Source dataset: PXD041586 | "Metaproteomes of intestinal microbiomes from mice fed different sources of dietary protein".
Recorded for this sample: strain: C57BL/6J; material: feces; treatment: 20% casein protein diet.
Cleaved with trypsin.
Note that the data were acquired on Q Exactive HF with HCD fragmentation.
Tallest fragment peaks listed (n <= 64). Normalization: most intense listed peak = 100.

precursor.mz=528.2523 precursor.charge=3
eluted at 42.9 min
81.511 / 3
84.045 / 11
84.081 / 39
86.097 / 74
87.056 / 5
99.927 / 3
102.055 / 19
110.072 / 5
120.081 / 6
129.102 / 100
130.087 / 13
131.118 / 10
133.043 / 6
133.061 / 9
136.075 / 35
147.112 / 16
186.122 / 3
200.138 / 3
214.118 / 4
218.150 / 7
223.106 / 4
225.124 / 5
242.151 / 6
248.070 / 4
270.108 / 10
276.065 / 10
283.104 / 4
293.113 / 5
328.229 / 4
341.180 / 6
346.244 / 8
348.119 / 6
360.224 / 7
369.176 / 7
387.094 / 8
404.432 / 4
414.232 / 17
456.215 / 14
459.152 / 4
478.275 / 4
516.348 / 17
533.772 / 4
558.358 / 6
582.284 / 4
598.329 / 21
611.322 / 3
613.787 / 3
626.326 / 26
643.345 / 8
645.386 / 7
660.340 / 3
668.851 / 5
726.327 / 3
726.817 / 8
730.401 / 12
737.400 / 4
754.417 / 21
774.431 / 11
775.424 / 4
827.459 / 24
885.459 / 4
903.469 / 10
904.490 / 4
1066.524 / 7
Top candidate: IQDC[Carbamidomethyl]YEEEGLKAK, probability 99%
Precursor error: +0.4 ppm; Explained intensity: 57%; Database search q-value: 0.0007; Measured neutral mass: 1581.735 Da; Order taken from the database: I1-Q2, G9-L10
Peak identities:
mz,ion
84.045,imm E-H2O
84.081,imm K-NH3
86.097,imm L/I
102.055,imm E
129.102,y1-H2O
130.087,y1-NH3
133.043,imm C(cam)
136.075,imm Y
147.112,y1
200.138,y2-H2O
218.150,y2
225.124,b2-NH3
242.151,b2
346.244,y3
516.348,y5
533.772,y9^2
613.787,y10^2
645.386,y6
726.327,y12-H2O^2
726.817,y12-NH3^2
774.431,y7
885.459,y8-H2O
903.469,y8